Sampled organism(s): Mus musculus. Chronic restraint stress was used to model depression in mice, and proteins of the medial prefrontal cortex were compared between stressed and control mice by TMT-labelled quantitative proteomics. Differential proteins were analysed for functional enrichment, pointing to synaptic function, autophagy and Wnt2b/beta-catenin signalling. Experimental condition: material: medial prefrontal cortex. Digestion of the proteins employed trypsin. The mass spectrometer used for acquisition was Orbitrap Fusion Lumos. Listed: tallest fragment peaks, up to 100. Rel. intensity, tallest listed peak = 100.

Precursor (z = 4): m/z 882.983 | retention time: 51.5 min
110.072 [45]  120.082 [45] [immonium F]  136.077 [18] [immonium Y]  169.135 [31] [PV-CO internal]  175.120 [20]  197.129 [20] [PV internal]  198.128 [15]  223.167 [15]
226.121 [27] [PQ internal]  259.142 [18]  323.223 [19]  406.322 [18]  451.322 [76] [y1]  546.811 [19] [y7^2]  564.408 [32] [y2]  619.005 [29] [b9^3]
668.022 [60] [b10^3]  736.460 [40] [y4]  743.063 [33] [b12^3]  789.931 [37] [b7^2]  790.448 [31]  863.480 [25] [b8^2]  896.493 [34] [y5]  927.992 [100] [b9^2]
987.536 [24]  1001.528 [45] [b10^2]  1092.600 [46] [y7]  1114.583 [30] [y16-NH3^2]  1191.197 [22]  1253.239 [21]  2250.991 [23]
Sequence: [TMTpro]-REDK[TMTpro]FMYFEFPQPLPVC[Carbamidomethyl]GDIK[TMTpro]
Match confidence: 99%
Modifications: a TMTpro tag on the N-terminus, a TMTpro tag on K4, carbamidomethylation on C17 and a TMTpro tag on K21 | Theoretical neutral mass: 3527.8767 Da | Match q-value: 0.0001 | Protein match: Phosphatidylinositol 3,4,5-trisphosphate 3-phosphatase and dual-specificity protein phosphatase PTEN (Pten, O08586) | Taxon: Mus musculus